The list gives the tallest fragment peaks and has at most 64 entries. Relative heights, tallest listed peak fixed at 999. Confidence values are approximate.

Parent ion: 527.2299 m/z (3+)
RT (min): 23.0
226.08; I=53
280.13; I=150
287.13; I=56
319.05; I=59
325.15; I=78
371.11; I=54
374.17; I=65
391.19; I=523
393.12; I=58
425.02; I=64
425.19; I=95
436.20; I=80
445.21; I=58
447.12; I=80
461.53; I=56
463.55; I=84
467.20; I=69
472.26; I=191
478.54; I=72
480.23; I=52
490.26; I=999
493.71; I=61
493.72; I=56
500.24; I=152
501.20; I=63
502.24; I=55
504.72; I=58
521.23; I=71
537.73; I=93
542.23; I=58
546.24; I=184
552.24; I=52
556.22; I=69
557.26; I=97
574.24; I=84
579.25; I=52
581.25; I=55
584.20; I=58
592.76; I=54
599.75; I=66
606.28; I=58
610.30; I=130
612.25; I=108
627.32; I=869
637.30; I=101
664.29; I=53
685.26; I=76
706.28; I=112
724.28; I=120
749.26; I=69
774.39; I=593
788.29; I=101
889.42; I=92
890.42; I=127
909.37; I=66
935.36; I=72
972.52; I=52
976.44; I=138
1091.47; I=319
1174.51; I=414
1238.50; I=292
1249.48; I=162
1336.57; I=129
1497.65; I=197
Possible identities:
1. QNVM[+15.9949]DSDFHVSER	0.99
Molecular formula: C64H98N20O25S | Precursor mass error: -3.4 ppm | Intensity explained: 59% | Bonds covered: 8 of 12 | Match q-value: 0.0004 | Protein: Antithrombin-III (LOC113040139, A0A6P6J8N2) | Observed mass: 1578.668 Da | Order taken from the database: Q1-V3, S11-R13
Fragment annotation:
490.26 y4+
627.32 y5+
774.39 y6+
391.19 y3+
1174.51 y10-CH4SO+
1091.47 y9+
1238.50 y10+
546.24 y9++
976.44 y8+
610.30 y5-NH3+
788.29 b7-H2O+
537.73 y9-NH3++
889.42 y7+
436.20 y7-H2O++
325.15 b3-NH3+
935.36 b8-H2O+
521.23 parent-H2O+++
374.17 y3-NH3+
445.21 y7++
287.13 y2-NH3+
226.08 b2-NH3+

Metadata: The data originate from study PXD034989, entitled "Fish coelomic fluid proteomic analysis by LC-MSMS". Proteins were proteolysed with trypsin. These spectra were measured on timsTOF Pro.